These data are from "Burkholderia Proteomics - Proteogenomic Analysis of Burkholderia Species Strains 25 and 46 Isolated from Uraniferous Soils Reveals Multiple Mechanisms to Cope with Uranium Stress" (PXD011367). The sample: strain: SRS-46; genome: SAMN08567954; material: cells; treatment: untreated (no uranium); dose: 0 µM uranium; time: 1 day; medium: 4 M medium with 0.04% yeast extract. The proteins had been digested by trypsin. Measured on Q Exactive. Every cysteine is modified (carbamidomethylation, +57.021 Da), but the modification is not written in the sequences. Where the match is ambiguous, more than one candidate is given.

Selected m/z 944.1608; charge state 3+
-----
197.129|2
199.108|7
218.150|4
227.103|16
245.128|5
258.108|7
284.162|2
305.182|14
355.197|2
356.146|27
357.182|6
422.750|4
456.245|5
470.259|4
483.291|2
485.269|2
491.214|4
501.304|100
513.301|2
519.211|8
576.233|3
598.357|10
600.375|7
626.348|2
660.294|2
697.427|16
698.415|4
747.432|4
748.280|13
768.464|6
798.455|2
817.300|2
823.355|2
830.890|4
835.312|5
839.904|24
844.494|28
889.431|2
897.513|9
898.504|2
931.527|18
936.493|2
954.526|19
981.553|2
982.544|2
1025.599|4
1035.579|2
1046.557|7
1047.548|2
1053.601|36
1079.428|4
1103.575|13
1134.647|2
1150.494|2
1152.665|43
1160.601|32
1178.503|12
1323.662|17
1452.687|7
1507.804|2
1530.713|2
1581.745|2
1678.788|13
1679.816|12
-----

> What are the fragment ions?
y2 at 218.150 | y3 at 305.182 | y5 at 501.304 | y6 at 600.375 | y8 at 844.494 | y8(2+) at 422.750 | y9 at 931.527 | y10 at 1046.557 | y11 at 1103.575 | y12 at 1160.601 | y13 at 1323.662 | y15 at 1581.745 | y16 at 1678.788 | y16(2+) at 839.904 | y17(2+) at 889.431 | b4 at 485.269 | b5 at 598.357 | b6 at 697.427 | b7 at 768.464 | b8 at 897.513 | b9 at 954.526 | b10 at 1053.601 | b11 at 1152.665 | b14 at 1507.804 | y5-H2O at 483.291 | y16-H2O(2+) at 830.890 | b10-H2O at 1035.579 | b11-H2O at 1134.647 | a10 at 1025.599 | internal VP at 197.129 | internal PE-CO at 199.108 | internal PE at 227.103 | internal PF at 245.128 | internal QE at 258.108 | internal PVS at 284.162 | internal PVSA at 355.197 | internal PEE at 356.146 | internal QELV at 470.259 | internal PEEY at 519.211 | internal PEEYG at 576.233

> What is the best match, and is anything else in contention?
{"VKQELVAEGVVPEEYGGDSPFVPVSAK": "near certain, 99%"}

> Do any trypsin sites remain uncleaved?
Yes, 1; the enzyme did not cut after K2.